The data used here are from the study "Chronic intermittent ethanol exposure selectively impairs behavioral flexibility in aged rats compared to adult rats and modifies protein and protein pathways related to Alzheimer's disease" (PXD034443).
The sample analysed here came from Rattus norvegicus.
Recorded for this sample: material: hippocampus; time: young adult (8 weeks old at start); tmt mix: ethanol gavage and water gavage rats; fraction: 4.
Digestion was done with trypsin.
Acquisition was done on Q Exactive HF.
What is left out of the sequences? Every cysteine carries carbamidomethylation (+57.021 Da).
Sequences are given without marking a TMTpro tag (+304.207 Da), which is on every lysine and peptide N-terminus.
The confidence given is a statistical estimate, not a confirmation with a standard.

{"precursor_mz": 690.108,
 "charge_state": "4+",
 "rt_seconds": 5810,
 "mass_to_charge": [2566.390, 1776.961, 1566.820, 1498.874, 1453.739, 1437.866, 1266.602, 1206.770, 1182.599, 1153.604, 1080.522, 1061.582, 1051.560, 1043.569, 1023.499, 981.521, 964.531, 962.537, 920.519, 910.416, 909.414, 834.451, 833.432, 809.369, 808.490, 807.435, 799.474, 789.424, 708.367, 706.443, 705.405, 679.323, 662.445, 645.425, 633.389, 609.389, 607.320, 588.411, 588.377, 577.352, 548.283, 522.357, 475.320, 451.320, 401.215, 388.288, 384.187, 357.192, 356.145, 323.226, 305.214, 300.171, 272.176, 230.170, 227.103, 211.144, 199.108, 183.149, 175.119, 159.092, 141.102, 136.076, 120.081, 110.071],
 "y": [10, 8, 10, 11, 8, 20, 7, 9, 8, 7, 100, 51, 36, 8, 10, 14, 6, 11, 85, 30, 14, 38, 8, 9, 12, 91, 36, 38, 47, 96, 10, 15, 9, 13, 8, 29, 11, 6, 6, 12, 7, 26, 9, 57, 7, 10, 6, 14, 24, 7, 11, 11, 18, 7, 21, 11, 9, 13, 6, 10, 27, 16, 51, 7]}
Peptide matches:
- NGMTVLMMGSADALPEEPSAK (99%)
Modified residues: only the fixed ones; Formula: C105[13C]14H199N25[15N]4O38S3; Calculated mass: 2756.4044 Da; Backbone bonds with an ion: 12 of 20; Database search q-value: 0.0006; From protein: Ubiquitin carboxyl-terminal hydrolase (Usp14, Q5U2N2); Protein positions: 65-85; Species: Rattus norvegicus; Measured neutral mass: 2756.403 Da
Annotated peaks: int. LP-CO 183.149 | int. PE-CO 199.108 | int. LP 211.144 | int. PE 227.103 | cleaved tag 305.214 | int. PEE 356.145 | y(1) 451.320 | y(2) 522.357 | b(3) 607.320 | y(3) 609.389 | y(4) 706.443 | b(4) 708.367 | b(5)-H2O 789.424 | b(5) 807.435 | b(6) 920.519 | y(6) 964.531 | y(7)-H2O 1043.569 | b(7) 1051.560 | y(7) 1061.582 | b(8) 1182.599